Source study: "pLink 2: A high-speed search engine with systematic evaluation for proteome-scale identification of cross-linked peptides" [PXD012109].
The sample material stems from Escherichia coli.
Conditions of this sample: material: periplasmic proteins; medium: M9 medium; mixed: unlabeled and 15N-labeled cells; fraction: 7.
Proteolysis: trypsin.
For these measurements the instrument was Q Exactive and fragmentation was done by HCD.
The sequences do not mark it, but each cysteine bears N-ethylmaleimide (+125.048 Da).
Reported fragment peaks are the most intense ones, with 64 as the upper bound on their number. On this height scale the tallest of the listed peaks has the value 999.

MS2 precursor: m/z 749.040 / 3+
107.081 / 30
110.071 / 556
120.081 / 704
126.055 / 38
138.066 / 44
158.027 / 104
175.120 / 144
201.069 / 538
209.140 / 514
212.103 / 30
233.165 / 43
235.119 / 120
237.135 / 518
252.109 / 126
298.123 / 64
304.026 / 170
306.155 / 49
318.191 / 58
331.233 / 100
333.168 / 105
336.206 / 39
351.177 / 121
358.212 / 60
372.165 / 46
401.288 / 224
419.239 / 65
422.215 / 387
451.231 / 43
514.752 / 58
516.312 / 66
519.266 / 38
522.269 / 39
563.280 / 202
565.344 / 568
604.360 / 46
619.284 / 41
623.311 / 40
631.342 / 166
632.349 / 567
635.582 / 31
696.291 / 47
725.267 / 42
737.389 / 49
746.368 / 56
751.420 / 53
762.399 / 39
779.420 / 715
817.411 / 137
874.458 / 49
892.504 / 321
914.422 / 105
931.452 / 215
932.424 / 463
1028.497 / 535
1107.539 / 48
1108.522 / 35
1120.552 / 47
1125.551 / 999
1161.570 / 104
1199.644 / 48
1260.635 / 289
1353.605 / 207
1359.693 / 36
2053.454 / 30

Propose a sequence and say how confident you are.
1. HNVAPIFICPPNADDDLLR [near certain]

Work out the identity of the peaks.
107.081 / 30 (?)
110.071 / 556 (imm(H))
120.081 / 704 (imm(F))
126.055 / 38 (?)
138.066 / 44 (?)
158.027 / 104 (?)
175.120 / 144 (y1)
201.069 / 538 (?)
209.140 / 514 (?)
212.103 / 30 (PN internal)
233.165 / 43 (?)
235.119 / 120 (?)
237.135 / 518 (?)
252.109 / 126 (b2)
298.123 / 64 (?)
304.026 / 170 (?)
306.155 / 49 (?)
318.191 / 58 (?)
331.233 / 100 (?)
333.168 / 105 (b3-H2O)
336.206 / 39 (?)
351.177 / 121 (b3)
358.212 / 60 (PIF internal)
372.165 / 46 (?)
401.288 / 224 (y3)
419.239 / 65 (?)
422.215 / 387 (b4)
451.231 / 43 (?)
514.752 / 58 (y9++)
516.312 / 66 (y4)
519.266 / 38 (b5)
522.269 / 39 (?)
563.280 / 202 (y10++)
565.344 / 568 (?)
604.360 / 46 (a6)
619.284 / 41 (?)
623.311 / 40 (?)
631.342 / 166 (y5)
632.349 / 567 (b6)
635.582 / 31 (?)
696.291 / 47 (?)
725.267 / 42 (?)
737.389 / 49 (?)
746.368 / 56 (y6)
751.420 / 53 (a7)
762.399 / 39 (b7-NH3)
779.420 / 715 (b7)
817.411 / 137 (y7)
874.458 / 49 (?)
892.504 / 321 (b8)
914.422 / 105 (y8-NH3)
931.452 / 215 (y8)
932.424 / 463 (?)
1028.497 / 535 (y9)
1107.539 / 48 (y10-H2O)
1108.522 / 35 (y10-NH3)
1120.552 / 47 (b9)
1125.551 / 999 (y10)
1161.570 / 104 (?)
1199.644 / 48 (?)
1260.635 / 289 (?)
1353.605 / 207 (y11)
1359.693 / 36 (?)
2053.454 / 30 (?)

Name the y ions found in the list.
y1, y3, y4, y5, y6, y7, y8, y9, y10 and y11.

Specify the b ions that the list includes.
b2, b3, b4, b5, b6, b7, b8 and b9.